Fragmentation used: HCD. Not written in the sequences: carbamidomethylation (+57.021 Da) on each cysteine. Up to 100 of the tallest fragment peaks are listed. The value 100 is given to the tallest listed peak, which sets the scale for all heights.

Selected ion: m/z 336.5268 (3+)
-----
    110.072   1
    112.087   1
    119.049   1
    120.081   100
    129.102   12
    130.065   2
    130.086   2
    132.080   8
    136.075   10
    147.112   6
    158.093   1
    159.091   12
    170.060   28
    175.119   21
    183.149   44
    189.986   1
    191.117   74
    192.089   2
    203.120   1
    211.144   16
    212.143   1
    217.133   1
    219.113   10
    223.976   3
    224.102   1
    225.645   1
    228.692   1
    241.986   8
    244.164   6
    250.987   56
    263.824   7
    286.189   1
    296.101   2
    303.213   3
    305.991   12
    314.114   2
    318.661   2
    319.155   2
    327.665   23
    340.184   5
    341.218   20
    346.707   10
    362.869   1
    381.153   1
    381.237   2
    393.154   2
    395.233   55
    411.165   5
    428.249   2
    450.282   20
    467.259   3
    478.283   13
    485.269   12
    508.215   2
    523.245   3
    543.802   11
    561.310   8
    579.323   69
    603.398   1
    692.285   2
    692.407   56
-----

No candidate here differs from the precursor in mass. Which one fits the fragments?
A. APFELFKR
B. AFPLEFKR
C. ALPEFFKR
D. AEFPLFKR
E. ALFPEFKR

Option B, AFPLEFKR. How many b and y ions match? 6 for A, 9 for B, 4 for C, 4 for D and 5 for E.

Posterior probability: 99%
Peaks accounted for:
  112.087 imm R-NH3
  120.081 imm F
  158.093 y1-NH3
  175.119 y1
  183.149 int PL-CO
  191.117 a2
  211.144 int PL
  217.133 y3-NH3^2
  219.113 b2
  225.645 y3^2
  263.824 y6^3
  286.189 y2-NH3
  303.213 y2
  340.184 int PLE
  346.707 y5^2
  395.233 y6^2
  450.282 y3
  561.310 y4-H2O
  579.323 y4
  692.407 y5